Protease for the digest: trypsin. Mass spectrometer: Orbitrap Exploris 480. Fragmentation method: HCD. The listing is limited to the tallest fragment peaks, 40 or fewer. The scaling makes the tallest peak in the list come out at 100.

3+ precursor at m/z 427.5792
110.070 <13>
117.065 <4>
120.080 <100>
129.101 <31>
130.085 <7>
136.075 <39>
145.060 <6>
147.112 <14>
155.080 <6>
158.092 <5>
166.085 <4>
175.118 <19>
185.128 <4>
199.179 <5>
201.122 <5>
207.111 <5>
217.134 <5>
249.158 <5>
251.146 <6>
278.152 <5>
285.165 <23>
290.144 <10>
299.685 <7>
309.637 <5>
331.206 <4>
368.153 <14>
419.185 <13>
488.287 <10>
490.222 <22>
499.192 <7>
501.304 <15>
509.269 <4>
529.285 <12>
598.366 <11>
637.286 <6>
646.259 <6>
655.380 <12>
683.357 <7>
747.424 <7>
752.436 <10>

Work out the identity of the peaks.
{"175.118": "y1 +R", "331.206": "y3 +GV", "598.366": "y6 +PGL", "299.685": "y6^2+", "655.380": "y7 +G", "752.436": "y8 +P", "285.165": "b2 +RQ", "529.285": "b4 +PF", "683.357": "b6 +PG", "158.092": "y1-17", "155.080": "int PG", "120.080": "F immonium"}

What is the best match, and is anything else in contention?
  RQPFPGPGLGVR (0.99)

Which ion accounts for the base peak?
For m/z 120.080, the assignment is F immonium: the immonium ion of phenylalanine.

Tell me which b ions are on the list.
b2, b4 and b6.